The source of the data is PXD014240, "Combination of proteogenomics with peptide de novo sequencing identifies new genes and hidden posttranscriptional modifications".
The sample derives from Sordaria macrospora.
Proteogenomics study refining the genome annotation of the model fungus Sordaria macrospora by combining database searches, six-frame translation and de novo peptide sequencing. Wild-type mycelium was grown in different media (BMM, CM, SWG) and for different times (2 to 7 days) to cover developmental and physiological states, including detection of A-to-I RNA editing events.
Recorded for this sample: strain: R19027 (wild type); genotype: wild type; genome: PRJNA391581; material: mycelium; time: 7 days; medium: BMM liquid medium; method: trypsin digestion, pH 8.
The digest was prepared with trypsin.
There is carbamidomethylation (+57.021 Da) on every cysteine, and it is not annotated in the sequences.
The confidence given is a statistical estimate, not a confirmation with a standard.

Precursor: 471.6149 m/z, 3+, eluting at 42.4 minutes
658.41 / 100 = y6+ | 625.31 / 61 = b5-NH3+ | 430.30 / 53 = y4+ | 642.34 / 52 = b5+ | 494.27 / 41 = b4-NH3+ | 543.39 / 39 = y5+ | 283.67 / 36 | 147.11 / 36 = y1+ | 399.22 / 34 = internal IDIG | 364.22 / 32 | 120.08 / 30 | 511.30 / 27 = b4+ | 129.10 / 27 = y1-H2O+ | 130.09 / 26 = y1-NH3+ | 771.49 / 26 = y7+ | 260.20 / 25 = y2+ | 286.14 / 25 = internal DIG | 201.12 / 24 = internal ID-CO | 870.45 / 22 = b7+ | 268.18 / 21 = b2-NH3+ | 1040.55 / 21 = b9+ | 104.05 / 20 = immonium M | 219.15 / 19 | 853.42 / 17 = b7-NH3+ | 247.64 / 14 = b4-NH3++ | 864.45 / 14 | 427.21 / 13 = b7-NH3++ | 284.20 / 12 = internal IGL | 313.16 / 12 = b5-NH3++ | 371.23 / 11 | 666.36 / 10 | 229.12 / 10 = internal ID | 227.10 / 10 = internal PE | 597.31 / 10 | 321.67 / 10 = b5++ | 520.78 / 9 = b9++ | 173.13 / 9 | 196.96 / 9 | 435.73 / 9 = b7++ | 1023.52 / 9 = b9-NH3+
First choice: KRPEMIDIGLIK
Reliability: 99%
Modified residues: none | Theoretical neutral mass: 1411.8221 Da | Precursor error: +0.5 ppm | Bond coverage: 8 of 11 | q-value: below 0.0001 | Taxon: Sordaria macrospora | Precursor neutral mass: 1411.823 Da